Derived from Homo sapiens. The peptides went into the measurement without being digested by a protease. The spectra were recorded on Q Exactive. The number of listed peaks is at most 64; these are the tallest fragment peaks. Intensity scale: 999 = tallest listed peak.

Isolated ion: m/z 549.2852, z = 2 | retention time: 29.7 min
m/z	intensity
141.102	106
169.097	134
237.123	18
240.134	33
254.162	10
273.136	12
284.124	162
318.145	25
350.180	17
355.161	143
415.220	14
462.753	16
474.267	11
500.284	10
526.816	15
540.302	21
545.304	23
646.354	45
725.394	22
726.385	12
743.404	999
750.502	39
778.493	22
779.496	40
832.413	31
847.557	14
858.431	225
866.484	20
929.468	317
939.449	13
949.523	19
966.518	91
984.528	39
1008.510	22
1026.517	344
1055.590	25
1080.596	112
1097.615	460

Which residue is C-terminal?
It is leucine or isoleucine (L/I).

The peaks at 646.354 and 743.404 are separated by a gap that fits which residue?
The step is 97.050; proline (P) has residue mass 97.053 and matches it.

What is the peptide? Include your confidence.
APADPTAREGL (confidence 99%)

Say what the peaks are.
[(743.404, "y7"), (1026.517, "y10"), (929.468, "y9"), (858.431, "y8"), (284.124, "int PAD"), (355.161, "b4"), (169.097, "b2"), (141.102, "a2"), (646.354, "y6"), (240.134, "b3"), (545.304, "y5"), (1008.510, "y10-H2O"), (725.394, "y7-H2O"), (726.385, "y7-NH3"), (474.267, "y4")]

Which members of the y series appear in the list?
y4, y5, y6, y7, y8, y9 and y10.